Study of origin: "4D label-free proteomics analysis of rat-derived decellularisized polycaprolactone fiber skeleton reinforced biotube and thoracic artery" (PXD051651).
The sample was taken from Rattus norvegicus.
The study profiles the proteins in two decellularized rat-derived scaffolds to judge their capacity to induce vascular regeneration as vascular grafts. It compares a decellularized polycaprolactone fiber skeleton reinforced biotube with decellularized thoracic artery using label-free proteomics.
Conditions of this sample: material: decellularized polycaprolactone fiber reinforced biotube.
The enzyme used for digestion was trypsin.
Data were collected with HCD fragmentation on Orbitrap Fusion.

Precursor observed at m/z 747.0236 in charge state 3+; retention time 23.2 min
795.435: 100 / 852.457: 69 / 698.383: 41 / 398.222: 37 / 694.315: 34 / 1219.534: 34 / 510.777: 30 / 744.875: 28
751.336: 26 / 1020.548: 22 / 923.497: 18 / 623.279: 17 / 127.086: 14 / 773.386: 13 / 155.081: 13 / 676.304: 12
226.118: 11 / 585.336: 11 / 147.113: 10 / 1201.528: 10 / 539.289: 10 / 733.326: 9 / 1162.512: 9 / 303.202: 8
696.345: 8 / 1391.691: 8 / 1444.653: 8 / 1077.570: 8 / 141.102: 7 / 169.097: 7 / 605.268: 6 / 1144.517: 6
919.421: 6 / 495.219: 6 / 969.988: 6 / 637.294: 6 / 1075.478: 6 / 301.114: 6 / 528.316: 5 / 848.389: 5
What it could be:
1. GEGGPPGAAGPP[Oxidation]GGSGPAGPP[Oxidation]GPQGVK: possible, 40%
Labelled peaks: int GP-CO 127.086, int PA-CO 141.102, y1 147.113, int GP 155.081, int PA 169.097, int PQ 226.118, b4 301.114, y3 303.202, y8²⁺ 398.222, b6 495.219, y11²⁺ 510.777, y5 528.316, y12²⁺ 539.289, y6 585.336, b8-H2O 605.268, b8 623.279, b9-H2O 676.304, b9 694.315, y16²⁺ 696.345, y7 698.383, b10-H2O 733.326, y17²⁺ 744.875, b10 751.336, y18²⁺ 773.386, y8 795.435, b11 848.389, y9 852.457, y10 923.497, y23²⁺ 969.988, y11 1020.548, b14 1075.478, y12 1077.570, b15 1162.512, b16-H2O 1201.528, b16 1219.534, y16 1391.691, b19 1444.653